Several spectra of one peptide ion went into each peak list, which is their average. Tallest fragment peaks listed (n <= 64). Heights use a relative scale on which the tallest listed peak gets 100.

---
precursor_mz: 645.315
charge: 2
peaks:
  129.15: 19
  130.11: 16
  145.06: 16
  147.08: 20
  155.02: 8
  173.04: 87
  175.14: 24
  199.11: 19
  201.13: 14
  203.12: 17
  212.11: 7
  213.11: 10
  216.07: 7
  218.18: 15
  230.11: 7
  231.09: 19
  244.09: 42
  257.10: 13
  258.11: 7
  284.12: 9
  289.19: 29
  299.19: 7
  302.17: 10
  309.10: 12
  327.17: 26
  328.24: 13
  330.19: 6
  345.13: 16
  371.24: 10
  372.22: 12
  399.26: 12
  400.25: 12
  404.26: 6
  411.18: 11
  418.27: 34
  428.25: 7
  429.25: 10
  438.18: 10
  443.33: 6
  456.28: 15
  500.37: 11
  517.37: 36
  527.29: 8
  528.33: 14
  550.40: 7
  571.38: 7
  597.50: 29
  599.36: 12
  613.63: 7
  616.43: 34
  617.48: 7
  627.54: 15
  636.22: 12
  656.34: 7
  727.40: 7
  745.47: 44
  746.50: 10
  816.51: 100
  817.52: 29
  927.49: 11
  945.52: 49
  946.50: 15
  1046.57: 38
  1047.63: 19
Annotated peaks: 147.08 [y1 +K], 218.18 [y2 +A], 289.19 [y3 +A], 418.27 [y4 +E], 517.37 [y5 +V], 616.43 [y6 +V], 745.47 [y7 +E], 816.51 [y8 +A], 945.52 [y9 +E], 1046.57 [y10 +T], 173.04 [b2 +DG], 244.09 [b3 +A], 345.13 [b4 +T], 129.15 [y1-H2O], 201.13 [y2-NH3], 500.37 [y5-NH3], 599.36 [y6-NH3], 727.40 [y7-H2O], 927.49 [y9-H2O], 550.40 [y11-H2O²⁺], 155.02 [b2-H2O], 327.17 [b4-H2O], 456.28 [b5-H2O], 527.29 [b6-H2O], 656.34 [b7-H2O], 145.06 [a2], 216.07 [a3], 636.22 [parent-H2O²⁺], 617.48 [y6 M+1], 746.50 [y7 M+1], 817.52 [y8 M+1], 946.50 [y9 M+1], 1047.63 [y10 M+1]
Best match: DGATEAEVVEAAK
Estimated probability: 99%
Modified residues: none
Molecular formula: C53H88N14O23
Intensity explained: 69%
Stretches of unproven order: D1-G2

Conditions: Origin (species): Zea mays. The experiment used HCD for fragmentation. Low-resolution MS/MS; allow 0.5 m/z on fragment masses.